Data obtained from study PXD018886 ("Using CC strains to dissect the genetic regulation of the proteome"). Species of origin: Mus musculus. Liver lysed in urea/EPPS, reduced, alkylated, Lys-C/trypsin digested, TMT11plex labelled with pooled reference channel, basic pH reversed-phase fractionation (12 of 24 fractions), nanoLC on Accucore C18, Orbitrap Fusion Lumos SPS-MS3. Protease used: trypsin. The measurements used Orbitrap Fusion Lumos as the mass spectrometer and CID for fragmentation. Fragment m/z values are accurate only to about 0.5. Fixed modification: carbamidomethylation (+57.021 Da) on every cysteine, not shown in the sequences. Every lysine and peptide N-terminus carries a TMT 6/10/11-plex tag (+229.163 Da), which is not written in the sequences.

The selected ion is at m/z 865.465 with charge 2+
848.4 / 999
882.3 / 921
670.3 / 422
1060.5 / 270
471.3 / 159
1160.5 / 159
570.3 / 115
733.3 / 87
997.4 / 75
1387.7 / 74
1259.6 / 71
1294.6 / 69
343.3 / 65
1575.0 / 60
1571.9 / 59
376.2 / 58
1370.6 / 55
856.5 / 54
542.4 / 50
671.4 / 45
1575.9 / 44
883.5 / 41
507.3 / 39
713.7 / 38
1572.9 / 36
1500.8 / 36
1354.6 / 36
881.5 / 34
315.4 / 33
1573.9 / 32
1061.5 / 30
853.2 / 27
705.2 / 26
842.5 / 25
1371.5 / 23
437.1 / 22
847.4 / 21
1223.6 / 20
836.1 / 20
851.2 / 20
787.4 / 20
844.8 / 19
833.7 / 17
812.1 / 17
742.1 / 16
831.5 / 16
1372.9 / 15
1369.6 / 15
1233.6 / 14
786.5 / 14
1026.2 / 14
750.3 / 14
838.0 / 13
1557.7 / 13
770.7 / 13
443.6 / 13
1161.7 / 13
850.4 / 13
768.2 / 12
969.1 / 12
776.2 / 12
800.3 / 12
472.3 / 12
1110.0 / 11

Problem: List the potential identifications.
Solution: IQVYDPDYMK, secure, 99%

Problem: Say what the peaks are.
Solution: 848.4 (b5); 882.3 (y5); 670.3 (y3); 1060.5 (b7); 471.3 (b2); 1160.5 (y7); 570.3 (b3); 733.3 (b4); 997.4 (y6); 1387.7 (y9); 1259.6 (y8); 343.3 (b1); 376.2 (y1); 1370.6 (y9-NH3); 856.5 (prec-H2O²⁺); 542.4 (a3); 671.4 (y3 isotope); 883.5 (y5 isotope); 507.3 (y2); 1354.6 (b9); 315.4 (a1); 1061.5 (b7 isotope); 1371.5 (y9-NH3 isotope); 1223.6 (b8); 1161.7 (y7 isotope); 472.3 (b2 isotope)

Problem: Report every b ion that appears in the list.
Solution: b1, b2, b3, b4, b5, b7, b8 and b9.

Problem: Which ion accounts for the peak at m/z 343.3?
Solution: Ion: b1. m/z: 343.3. Corresponds to the first residue (I), charge 1+.

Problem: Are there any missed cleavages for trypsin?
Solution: The peptide contains none.

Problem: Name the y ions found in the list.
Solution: y1, y2, y3, y5, y6, y7, y8 and y9.